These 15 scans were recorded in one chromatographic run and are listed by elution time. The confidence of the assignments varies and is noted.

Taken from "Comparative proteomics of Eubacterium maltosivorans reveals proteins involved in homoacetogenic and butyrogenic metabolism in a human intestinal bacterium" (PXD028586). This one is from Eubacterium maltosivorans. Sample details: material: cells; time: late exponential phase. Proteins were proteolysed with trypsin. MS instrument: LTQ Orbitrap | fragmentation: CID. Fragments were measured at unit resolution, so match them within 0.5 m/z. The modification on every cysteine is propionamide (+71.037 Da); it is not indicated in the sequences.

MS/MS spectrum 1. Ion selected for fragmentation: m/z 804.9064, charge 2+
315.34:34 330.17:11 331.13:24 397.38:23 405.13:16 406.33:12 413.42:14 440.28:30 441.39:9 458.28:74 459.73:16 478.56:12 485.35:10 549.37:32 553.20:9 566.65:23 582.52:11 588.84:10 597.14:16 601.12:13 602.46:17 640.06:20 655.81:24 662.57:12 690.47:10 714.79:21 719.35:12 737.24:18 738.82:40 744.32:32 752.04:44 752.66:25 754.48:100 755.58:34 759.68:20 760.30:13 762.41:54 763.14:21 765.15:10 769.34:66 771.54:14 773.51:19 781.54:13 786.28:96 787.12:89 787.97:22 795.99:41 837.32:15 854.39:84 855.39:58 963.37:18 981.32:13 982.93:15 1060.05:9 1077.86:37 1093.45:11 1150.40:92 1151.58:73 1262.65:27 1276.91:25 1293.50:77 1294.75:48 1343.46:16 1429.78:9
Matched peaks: 315.34 y3 +PAK, 854.39 y8, 1150.40 y11 +PAQ, 640.06 y12 2+ +Q, 330.17 b3 +SNK, 458.28 b4 +Q, 754.48 b7 +PAQ, 1293.50 b12, 837.32 y8-NH3, 440.28 b4-H2O, 737.24 b7-NH3, 963.37 b9-NH3, 441.39 b4-H2O M+1, 755.58 b7 M+1, 855.39 y8 M+1, 1151.58 y11 M+1
What it could be: {"SNKQPAQPETPDPAK isolated at M+1": "75%", "anything else": "25%"}

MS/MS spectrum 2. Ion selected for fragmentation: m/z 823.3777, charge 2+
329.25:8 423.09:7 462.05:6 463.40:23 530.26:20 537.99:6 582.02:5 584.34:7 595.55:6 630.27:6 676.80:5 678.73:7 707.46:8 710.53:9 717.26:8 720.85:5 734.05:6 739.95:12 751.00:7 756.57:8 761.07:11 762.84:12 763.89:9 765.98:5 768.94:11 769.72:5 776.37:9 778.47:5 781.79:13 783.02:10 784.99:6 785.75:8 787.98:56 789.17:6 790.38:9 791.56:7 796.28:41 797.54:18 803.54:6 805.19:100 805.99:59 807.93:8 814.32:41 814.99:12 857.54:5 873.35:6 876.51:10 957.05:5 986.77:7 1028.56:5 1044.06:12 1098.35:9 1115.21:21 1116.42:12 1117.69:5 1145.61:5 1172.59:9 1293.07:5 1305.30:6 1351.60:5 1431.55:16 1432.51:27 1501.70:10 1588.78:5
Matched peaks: 1115.21 b12, 1172.59 b13 +G, 1431.55 b16 +GSD, 1098.35 b12-NH3, 761.07 a8, 814.32 precursor-H2O 2+
What it could be: {"KNSGGTEDSPAAGGSDPV": "55%", "anything else": "45%"}

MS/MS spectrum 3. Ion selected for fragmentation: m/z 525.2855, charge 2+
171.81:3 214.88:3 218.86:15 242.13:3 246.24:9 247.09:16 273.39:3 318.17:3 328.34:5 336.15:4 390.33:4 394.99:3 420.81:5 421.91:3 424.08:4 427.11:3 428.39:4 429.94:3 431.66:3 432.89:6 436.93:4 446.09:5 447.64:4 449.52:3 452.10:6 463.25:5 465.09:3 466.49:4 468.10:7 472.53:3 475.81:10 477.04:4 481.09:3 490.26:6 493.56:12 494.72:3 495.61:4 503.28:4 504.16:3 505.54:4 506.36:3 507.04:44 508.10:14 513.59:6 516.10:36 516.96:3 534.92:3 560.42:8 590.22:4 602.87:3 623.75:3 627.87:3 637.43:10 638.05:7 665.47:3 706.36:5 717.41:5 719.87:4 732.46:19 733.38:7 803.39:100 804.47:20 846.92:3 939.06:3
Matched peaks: 390.33 y4, 560.42 y6 +AV, 732.46 y8 +N(deam)G, 803.39 y9 +A, 475.81 y10 2+ +F, 247.09 b2 +VF, 318.17 b3 +A, 490.26 b5 +N(deam)G, 516.10 precursor-H2O 2+, 804.47 y9 M+1
What it could be: {"VFAN(deam)GAVTAAK": "95%"}
Chemical formula: C47H76N12O15 | Error: +1.1 ppm

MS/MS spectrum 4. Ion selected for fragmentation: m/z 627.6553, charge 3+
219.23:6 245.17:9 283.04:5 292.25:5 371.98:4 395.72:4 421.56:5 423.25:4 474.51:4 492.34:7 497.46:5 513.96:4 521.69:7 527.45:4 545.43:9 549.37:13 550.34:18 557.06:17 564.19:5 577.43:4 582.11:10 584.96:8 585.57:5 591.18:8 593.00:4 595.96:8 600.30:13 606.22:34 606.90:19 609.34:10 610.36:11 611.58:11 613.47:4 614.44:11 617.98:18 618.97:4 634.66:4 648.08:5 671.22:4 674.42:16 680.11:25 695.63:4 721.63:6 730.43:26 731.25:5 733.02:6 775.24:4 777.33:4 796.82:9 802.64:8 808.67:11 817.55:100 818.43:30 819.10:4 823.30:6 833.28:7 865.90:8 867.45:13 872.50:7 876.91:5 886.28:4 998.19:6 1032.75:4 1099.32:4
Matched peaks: 680.11 y13 2+, 730.43 y14 2+ +T, 817.55 y15 2+ +C, 545.43 y15 3+, 614.44 y12-H2O 2+, 674.42 b6-H2O, 219.23 a2, 867.45 b16 2+ or y16 2+
What it could be: {"M(ox)VCTLGPASDSKEILTK isolated at M+1": "65%", "anything else": "35%"}

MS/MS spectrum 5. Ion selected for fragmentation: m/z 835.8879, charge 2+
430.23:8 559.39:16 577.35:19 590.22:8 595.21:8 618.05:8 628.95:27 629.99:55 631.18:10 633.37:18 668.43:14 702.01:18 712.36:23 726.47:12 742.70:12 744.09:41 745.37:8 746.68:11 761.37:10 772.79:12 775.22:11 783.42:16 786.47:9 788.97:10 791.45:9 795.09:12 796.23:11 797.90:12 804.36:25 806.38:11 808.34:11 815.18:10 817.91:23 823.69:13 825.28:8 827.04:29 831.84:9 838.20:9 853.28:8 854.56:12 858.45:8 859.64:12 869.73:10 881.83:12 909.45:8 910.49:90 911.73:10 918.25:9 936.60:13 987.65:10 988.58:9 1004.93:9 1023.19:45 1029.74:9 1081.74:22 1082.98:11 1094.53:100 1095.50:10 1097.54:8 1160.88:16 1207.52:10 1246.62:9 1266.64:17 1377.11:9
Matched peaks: 633.37 y6, 910.49 y8 +NY, 1094.53 y10 +AI, 1207.52 y11 +I, 577.35 b5, 761.37 b7 +AI, 595.21 y11-H2O 2+, 559.39 b5-H2O, 858.45 b8-NH3, 827.04 precursor-H2O 2+, 1095.50 y10 M+1
What it could be: {"EGYNIAINYN(deam)GNAEK": "80%", "EGYNIAINYNGN(deam)AEK": "15%"}

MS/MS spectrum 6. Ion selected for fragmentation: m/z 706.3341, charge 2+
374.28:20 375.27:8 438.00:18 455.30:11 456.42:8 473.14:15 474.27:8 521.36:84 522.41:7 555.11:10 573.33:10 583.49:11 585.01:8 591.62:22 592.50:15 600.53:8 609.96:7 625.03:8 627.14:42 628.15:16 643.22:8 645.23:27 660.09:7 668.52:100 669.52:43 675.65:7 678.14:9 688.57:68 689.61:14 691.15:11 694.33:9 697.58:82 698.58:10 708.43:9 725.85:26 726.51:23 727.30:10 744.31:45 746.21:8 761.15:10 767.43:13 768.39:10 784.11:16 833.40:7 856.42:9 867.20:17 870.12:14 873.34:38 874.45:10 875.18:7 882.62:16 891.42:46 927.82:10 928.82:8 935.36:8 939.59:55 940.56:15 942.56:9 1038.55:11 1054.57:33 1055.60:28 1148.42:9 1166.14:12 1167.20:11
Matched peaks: 374.28 y3 +QAR, 521.36 y4 +F, 668.52 y5 +F, 767.43 y6 +V, 882.62 y7 +D, 939.59 y8 +G, 1054.57 y9 +N(deam), 678.14 y12 2+ +TAQ, 473.14 b5, 645.23 b7 +GD, 744.31 b8 +V, 891.42 b9 +F, 1038.55 b10 +F, 455.30 b5-H2O, 726.51 b8-H2O, 873.34 b9-H2O, 1148.42 b11-H2O, 697.58 precursor-H2O 2+, 522.41 y4 M+1, 669.52 y5 M+1, 940.56 y8 M+1
What it could be: {"GTAQN(deam)GDVFFQAR": "98%"}
Chemical formula: C61H90N18O21 | Error: +0.6 ppm

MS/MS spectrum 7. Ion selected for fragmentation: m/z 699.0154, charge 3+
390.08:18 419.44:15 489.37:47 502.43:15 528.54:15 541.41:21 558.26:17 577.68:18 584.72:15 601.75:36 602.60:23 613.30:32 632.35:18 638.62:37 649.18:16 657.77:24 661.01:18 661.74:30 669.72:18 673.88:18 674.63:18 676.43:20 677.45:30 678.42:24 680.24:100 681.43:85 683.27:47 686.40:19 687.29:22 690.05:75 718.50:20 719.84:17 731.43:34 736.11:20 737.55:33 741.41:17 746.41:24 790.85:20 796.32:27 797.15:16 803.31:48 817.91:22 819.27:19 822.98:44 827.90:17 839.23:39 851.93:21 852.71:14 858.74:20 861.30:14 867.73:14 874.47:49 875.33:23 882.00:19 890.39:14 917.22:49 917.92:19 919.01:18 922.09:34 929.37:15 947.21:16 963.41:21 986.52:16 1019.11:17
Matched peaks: 489.37 y4, 731.43 y6 +EI, 601.75 y10 2+, 632.35 b5, 803.31 b13 2+, 839.23 b14 2+ +A, 874.47 b7-H2O, 875.33 b7-H2O M+1
What it could be: {"LFEIEMQ(deam)KQQSEIAENR isolated at M+1": "40%", "LFEIEMQKQQSEIAENR isolated at M+2": "25%", "LFEIEMQKQQ(deam)SEIAENR isolated at M+1": "15%", "LFEIEMQKQ(deam)QSEIAENR isolated at M+1": "10%"}

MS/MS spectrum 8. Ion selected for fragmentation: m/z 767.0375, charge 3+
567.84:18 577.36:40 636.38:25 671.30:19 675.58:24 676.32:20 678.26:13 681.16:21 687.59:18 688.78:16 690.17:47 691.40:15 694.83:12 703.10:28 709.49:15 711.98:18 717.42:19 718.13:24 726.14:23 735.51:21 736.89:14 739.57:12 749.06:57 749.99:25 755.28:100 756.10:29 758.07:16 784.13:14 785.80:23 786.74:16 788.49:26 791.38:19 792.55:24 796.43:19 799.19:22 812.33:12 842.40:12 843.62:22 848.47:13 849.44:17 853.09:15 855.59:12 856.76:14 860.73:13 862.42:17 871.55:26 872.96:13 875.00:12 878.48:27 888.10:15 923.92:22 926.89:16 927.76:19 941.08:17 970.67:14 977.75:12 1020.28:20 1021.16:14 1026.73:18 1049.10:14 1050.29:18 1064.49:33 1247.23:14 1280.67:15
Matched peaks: 577.36 y5, 690.17 y6 +I, 791.38 y7 +T, 878.48 y8 +S, 1064.49 y10 +DA, 1280.67 y12 +DT, 726.14 y14 2+ +GI, 1050.29 y19 2+, 849.44 b7, 567.84 b10 2+ +GID, 755.28 b14 2+
What it could be: {"LSKNQYN(deam)GIDTDASTISDDLK": "65%", "LSKN(deam)QYNGIDTDASTISDDLK": "15%", "LSKNQ(deam)YNGIDTDASTISDDLK": "10%"}

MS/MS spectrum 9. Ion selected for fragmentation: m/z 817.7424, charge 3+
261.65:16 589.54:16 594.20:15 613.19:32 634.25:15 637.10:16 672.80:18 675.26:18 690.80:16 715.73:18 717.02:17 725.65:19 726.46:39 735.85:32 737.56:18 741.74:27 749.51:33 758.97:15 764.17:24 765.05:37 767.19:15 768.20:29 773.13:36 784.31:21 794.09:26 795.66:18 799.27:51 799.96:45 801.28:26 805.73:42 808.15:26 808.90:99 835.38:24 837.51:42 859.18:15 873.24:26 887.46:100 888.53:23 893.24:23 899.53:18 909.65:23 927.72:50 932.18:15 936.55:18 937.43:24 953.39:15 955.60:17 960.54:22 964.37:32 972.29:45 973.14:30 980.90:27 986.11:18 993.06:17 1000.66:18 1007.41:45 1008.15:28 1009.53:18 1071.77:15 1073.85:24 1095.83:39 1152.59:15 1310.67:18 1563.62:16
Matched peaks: 887.46 y8, 1000.66 y9 +L, 1071.77 y10 +A, 735.85 y13 2+ +RQN, 893.24 y16 2+ +EAD, 936.55 y17 2+ +S, 972.29 y18 2+ +A, 1007.41 y19 2+ +A, 765.05 y21 3+ +FM, 690.80 b13 2+, 1563.62 b15 +AL, 1152.59 b22 2+, 717.02 b14-H2O 2+, 953.39 a10, 888.53 y8 M+1
What it could be: {"GTFMAASEADRQNALPMGLVDKK isolated at M+1": "50%", "GTFMAASEADRQN(deam)ALPMGLVDKK": "15%", "GTFMAASEADRQ(deam)NALPMGLVDKK": "15%", "anything else": "20%"}

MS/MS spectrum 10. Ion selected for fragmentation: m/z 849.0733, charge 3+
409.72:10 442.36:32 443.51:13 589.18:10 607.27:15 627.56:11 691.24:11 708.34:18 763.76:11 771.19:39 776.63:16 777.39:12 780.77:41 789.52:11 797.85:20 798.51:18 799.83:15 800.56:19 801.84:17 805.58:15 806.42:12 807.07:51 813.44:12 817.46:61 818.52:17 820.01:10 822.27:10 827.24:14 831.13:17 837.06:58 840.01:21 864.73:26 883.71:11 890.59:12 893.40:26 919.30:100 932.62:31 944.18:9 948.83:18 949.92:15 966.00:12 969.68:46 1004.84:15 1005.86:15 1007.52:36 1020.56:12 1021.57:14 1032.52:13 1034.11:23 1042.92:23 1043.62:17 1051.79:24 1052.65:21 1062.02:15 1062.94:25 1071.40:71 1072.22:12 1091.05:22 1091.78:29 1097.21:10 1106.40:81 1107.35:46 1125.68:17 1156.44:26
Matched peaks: 442.36 y4, 817.46 y7 +PYD, 932.62 y8 +D, 813.44 y15 2+, 969.68 y18 2+ +TPN, 1034.11 y19 2+ +E, 1091.05 y20 2+ +N, 607.27 b5, 708.34 b6 +T, 807.07 b15 2+, 864.73 b16 2+ +D, 589.18 b5-H2O or y11 2+, 919.30 y17 2+ or b8, 443.51 y4 M+1, 818.52 y7 M+1
What it could be: {"DTFNETPNVVHLSSADPYDPGLR isolated at M+1": "95%"}
Chemical formula: C111H166N30O39

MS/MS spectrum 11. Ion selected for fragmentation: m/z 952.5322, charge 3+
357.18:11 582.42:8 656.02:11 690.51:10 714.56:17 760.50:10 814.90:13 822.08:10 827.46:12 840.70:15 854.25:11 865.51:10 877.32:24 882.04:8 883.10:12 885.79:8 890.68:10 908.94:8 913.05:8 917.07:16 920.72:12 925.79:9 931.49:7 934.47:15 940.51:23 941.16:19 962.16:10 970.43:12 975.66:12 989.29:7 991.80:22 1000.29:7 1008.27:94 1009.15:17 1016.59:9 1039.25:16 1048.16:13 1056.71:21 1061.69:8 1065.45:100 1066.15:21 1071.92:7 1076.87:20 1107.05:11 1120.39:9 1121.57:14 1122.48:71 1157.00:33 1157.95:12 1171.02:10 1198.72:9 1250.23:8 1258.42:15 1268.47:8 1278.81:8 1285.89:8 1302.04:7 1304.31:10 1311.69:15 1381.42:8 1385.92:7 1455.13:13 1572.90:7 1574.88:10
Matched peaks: 760.50 y8, 908.94 y19 2+, 1008.27 y21 2+ +PT, 1065.45 y22 2+ +N, 1121.57 y23 2+ +I, 1157.00 y24 2+ +A, 1258.42 y26 2+ +TT, 890.68 b18 2+, 941.16 b19 2+ +T, 991.80 b20 2+ +T, 1048.16 b21 2+ +I, 1076.87 b22 2+ +G, 1311.69 b27 2+, 1198.72 y25-H2O 2+, 1039.25 b21-H2O 2+
What it could be: {"LILTTAINPTPAGEGKTTTTIGVADALSK isolated at M+1": "85%", "anything else": "15%"}
Chemical formula: C125H216N32O43

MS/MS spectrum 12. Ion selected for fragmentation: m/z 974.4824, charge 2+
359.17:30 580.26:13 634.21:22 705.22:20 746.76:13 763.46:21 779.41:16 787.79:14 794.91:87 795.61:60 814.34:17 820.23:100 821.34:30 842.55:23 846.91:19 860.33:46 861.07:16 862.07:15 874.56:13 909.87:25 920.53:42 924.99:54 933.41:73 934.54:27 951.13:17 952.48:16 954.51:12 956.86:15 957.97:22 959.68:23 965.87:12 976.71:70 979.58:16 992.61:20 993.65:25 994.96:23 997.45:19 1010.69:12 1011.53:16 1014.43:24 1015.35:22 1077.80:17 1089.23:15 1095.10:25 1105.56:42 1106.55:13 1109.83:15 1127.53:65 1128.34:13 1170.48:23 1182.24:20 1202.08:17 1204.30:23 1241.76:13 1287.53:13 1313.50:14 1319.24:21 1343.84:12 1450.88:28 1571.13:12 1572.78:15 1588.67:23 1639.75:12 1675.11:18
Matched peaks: 634.21 y5, 763.46 y6 +E, 820.23 y7 +G, 933.41 y8 +L, 1105.56 y10 +TA, 1204.30 y11 +V, 1588.67 y14 +PCL, 794.91 y14 2+, 860.33 y15 2+ +M, 359.17 b3 +VQM, 842.55 b7, 1014.43 b9 +TA, 1127.53 b10 +L, 1313.50 b12 +GE, 997.45 b9-NH3, 814.34 a7, 821.34 y7 M+1, 934.54 y8 M+1, 1106.55 y10 M+1, 1128.34 b10 M+1
What it could be: {"VQMPCLVTALGEM(ox)NTPR isolated at M+1": "99%"}
Chemical formula: C81H139N23O26S3

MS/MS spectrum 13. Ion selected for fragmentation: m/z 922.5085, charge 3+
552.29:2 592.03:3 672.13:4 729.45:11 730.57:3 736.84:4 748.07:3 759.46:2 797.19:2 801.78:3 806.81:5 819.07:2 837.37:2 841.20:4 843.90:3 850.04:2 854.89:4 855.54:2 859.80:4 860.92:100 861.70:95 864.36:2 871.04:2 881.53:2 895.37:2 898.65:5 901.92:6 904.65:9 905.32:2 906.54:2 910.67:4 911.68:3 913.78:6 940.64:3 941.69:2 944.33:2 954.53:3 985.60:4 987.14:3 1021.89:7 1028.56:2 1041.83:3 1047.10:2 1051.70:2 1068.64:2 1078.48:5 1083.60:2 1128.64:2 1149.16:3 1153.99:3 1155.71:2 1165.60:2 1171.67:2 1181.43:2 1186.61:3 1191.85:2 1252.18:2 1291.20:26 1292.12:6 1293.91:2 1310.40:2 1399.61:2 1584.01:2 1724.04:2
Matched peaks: 729.45 y7, 1021.89 y18 2+, 860.92 y23 3+, 954.53 b17 2+, 1047.10 b19 2+ +KG, 1165.60 y11-NH3, 730.57 y7 M+1
What it could be: {"AIPNDVLAELKECDVILKGPTTTPR isolated at M+1": "50%", "AIPN(deam)DVLAELKECDVILKGPTTTPR": "20%", "anything else": "30%"}

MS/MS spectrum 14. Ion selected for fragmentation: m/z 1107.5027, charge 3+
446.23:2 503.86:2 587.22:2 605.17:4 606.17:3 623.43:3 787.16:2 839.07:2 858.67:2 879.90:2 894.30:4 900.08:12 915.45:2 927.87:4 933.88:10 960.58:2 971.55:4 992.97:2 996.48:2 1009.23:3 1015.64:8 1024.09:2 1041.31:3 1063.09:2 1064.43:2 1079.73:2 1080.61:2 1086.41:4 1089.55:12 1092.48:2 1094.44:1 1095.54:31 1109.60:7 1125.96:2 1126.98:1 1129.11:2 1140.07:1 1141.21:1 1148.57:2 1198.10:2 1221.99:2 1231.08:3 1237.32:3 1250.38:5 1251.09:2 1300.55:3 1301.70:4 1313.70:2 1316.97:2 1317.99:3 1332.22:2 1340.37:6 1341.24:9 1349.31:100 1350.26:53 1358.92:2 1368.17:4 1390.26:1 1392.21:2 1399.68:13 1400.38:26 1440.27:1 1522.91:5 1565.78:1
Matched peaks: 839.07 y17 2+, 1250.38 y25 2+, 1349.31 y27 2+ +PT, 900.08 y27 3+, 1399.68 y28 2+ +T, 933.88 y28 3+, 1064.43 y32 3+, 623.43 b6, 605.17 b6-H2O
What it could be: {"EFGGMTPTGM(ox)TFGELASMTGGGVQTPGFMGHGR isolated at M+1": "50%", "EFGGMTPTGMTFGELASM(ox)TGGGVQTPGFMGHGR isolated at M+1": "20%", "EFGGMTPTGMTFGELASMTGGGVQTPGFM(ox)GHGR isolated at M+1": "10%", "EFGGMTPTGM(ox)TFGELASMTGGGVQ(deam)TPGFMGHGR": "5%"}

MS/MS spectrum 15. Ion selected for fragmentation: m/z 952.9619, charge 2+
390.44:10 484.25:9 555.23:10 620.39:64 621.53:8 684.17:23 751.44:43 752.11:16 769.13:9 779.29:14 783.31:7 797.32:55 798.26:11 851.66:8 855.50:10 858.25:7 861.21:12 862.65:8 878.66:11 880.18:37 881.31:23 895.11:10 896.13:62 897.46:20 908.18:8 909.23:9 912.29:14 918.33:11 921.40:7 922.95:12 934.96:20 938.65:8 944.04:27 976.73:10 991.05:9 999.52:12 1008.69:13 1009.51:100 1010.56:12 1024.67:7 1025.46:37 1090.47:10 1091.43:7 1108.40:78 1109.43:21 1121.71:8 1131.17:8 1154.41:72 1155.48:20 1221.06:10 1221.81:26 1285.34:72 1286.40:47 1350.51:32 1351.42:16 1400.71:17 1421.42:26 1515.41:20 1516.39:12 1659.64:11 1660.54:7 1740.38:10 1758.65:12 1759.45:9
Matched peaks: 620.39 y6, 751.44 y7 +M, 880.18 y8 +E, 1009.51 y9 +E, 1108.40 y10 +V, 1350.51 y12 +EI, 1421.42 y13 +A, 484.25 b5, 555.23 b6 +A, 684.17 b7 +E, 797.32 b8 +I, 1025.46 b10 +VE, 1154.41 b11 +E, 1285.34 b12 +M, 1400.71 b13 +N(deam), 1515.41 b14 +D, 1659.64 b16 +GS, 1758.65 b17 +V, 779.29 b8-H2O, 896.13 y17 2+ or b9, 944.04 precursor-H2O 2+, 621.53 y6 M+1, 798.26 b8 M+1, 881.31 y8 M+1, 1010.56 y9 M+1, 1109.43 y10 M+1, 1155.48 b11 M+1, 1286.40 b12 M+1, 1351.42 y12 M+1, 1516.39 b14 M+1, 1660.54 b16 M+1
What it could be: {"LAEGLAEIVEEMN(deam)DGSVK": "98%"}
Chemical formula: C80H133N19O32S | Error: +0.4 ppm